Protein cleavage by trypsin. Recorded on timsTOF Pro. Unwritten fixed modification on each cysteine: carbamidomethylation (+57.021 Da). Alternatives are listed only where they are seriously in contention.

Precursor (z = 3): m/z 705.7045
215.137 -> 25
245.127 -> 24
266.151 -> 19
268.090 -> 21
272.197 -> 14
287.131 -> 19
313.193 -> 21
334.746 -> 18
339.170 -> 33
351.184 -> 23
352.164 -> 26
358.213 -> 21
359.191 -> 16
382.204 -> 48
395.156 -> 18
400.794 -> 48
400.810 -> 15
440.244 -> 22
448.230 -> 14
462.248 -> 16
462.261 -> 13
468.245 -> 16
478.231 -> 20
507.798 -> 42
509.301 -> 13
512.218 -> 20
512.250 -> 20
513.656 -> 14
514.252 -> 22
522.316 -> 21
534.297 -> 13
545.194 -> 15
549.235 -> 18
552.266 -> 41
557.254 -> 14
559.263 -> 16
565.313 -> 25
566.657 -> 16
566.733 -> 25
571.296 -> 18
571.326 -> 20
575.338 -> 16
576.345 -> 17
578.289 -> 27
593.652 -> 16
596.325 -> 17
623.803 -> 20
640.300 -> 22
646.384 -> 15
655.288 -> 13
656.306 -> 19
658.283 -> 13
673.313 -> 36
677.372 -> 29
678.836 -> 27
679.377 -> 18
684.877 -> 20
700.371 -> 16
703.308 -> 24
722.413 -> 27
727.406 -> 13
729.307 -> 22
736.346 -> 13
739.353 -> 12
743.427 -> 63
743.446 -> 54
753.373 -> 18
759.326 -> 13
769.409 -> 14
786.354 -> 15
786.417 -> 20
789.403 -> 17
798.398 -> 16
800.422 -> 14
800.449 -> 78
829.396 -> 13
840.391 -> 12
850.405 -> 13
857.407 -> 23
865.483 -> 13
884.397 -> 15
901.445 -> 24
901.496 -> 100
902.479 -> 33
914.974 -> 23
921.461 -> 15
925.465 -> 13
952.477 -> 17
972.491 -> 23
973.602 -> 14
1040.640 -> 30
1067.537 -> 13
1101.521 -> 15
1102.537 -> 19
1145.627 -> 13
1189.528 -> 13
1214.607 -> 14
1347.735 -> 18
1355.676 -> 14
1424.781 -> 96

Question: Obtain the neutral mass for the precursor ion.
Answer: Using (m/z − 1.00728) × 3, the mass is 2114.092 Da.

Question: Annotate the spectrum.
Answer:
901.496	y9+
1424.781	y14-H2O+
800.449	y8+
743.427	y7+
382.204	b5-H2O+
507.798	y10++
673.313	b8+
857.407	b10+
914.974	y18++
358.213	int. IML
786.417	y15++
287.131	b4+
952.477	b11-H2O+
575.338	y5+
646.384	y6+
1101.521	b12+
1214.607	b13+
462.261	y4+
1145.627	y11+

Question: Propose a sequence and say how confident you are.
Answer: GAASIGSEPSIMLTGPALVSEK, probability 99%

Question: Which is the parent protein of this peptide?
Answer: 3-ketoacyl-CoA thiolase (CCNA_00075, A0A0H3C565), residues 286 to 307.

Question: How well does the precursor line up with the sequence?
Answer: Theoretical m/z = 705.7049, thus error = -0.6 ppm.